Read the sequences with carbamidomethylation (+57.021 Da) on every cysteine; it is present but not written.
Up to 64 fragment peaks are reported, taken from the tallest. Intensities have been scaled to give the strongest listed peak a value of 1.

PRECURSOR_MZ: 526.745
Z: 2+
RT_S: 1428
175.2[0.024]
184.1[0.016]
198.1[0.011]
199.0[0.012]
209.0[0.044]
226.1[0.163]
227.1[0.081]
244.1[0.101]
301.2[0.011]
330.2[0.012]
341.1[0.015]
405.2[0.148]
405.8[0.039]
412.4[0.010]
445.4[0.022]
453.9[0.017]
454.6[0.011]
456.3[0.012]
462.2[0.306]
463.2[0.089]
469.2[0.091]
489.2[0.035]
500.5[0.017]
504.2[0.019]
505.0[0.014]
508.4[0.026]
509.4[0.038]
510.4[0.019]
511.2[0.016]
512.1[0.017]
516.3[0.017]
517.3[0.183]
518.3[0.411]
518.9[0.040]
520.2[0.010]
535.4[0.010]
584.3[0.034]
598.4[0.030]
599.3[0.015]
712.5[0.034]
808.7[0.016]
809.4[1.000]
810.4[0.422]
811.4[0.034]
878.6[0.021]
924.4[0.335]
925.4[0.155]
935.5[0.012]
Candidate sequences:
1. KDPNEYMR [very strong]
Elemental formula: C44H69N13O15S | Share of listed intensity explained: 61% | Organism: Thermaerobacillus caldiproteolyticus | Measured neutral mass: 1051.475 Da | Order not fixed by the main ion series: Y6-M7
Fragment ions:
mz,ion
175.2,y(1)
469.2,y(3)
598.4,y(4)
712.5,y(5)
809.4,y(6)
405.2,y(6)^2+
924.4,y(7)
244.1,b(2)
584.3,b(5)
878.6,b(7)
226.1,b(2)-18
599.3,y(4) M+1
810.4,y(6) M+1
925.4,y(7) M+1

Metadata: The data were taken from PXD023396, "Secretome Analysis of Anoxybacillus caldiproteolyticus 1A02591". The biological material was derived from Thermaerobacillus caldiproteolyticus. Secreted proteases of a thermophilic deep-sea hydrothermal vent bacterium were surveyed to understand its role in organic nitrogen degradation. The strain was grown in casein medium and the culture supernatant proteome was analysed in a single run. Sample conditions: strain: 1A02591; material: culture supernatant (secretome); medium: casein medium (0.3% casein, 0.2% yeast extract, artificial seawater, pH 7.5); time: 12 h growth at 55°C; extract: TCA/acetone precipitated proteins, trypsin digest; genome: JAEILW000000000. Digestion was done with trypsin. Data were collected with CID fragmentation on LTQ Orbitrap Elite. Low-resolution MS/MS; allow 0.5 m/z on fragment masses.